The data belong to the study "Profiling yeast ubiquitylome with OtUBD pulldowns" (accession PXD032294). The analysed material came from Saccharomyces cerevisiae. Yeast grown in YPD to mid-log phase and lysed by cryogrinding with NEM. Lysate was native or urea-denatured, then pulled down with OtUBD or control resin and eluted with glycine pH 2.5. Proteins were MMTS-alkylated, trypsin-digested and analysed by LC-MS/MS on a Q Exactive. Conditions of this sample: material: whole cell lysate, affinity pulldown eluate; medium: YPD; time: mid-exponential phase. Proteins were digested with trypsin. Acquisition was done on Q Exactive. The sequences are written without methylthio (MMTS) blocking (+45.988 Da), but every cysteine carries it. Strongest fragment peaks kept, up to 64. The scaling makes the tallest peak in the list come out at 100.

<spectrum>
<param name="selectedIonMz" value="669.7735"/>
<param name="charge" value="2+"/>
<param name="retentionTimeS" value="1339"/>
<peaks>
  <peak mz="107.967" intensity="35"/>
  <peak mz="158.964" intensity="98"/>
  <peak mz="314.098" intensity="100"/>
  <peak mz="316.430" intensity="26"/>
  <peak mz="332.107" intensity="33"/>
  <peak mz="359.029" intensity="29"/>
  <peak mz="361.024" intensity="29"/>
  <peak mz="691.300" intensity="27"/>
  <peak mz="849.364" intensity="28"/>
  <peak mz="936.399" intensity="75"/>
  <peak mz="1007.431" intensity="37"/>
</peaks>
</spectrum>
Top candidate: DSEASSANSDEAR
Estimated probability: 90%
PTMs: none
Chemical formula: C49H79N17O27
Theoretical neutral mass: 1337.5331 Da
Intensity explained: 58%
Cleavages seen: 4 of 12
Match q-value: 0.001
Species: Saccharomyces cerevisiae
Order taken from the database: D1-E3, S6-A7, N8-R13
Assignments: 691.300 is y6+; 849.364 is y8+; 936.399 is y9+; 1007.431 is y10+; 332.107 is b3+; 314.098 is b3-H2O+